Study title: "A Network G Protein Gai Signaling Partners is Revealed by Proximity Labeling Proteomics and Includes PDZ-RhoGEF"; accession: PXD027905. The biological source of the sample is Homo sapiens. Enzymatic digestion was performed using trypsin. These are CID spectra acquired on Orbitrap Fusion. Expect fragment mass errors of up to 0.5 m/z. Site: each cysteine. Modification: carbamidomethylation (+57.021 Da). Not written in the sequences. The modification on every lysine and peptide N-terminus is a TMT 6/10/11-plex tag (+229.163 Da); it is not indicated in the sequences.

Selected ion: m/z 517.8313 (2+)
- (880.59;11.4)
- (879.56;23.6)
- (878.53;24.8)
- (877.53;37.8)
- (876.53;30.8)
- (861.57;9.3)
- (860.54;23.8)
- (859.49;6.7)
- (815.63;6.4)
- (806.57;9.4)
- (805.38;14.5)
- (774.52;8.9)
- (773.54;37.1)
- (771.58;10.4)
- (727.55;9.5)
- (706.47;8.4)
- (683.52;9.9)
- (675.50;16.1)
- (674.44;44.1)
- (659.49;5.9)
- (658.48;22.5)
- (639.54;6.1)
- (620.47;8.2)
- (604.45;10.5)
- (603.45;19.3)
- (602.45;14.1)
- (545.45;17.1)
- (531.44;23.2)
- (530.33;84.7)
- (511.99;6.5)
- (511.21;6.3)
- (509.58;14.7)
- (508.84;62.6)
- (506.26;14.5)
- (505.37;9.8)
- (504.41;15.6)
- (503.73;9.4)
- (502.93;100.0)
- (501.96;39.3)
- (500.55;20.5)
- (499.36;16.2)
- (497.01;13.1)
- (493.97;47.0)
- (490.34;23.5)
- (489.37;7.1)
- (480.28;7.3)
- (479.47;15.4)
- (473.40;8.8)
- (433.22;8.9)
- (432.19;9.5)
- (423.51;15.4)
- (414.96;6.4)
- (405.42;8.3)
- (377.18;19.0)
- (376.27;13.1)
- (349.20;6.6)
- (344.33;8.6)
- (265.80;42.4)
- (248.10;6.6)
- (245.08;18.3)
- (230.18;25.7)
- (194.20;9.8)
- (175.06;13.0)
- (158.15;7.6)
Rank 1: FLLAVSR, fairly high
Mods: only the fixed ones
Theoretical neutral mass: 1033.6487 Da
Intensity explained: 29%
Measured neutral mass: 1033.648 Da
Marked peaks:
- 158.15: y1-NH3
- 175.06: y1
- 349.20: a1
- 377.18: b1
- 432.19: y4
- 490.34: b2
- 508.84: precursor-H2O(2+)
- 545.45: y5
- 603.45: b3
- 658.48: y6
- 659.49: y6 iso1
- 674.44: b4
- 675.50: b4 iso1
- 773.54: b5
- 774.52: b5 iso1
- 860.54: b6
- 861.57: b6 iso1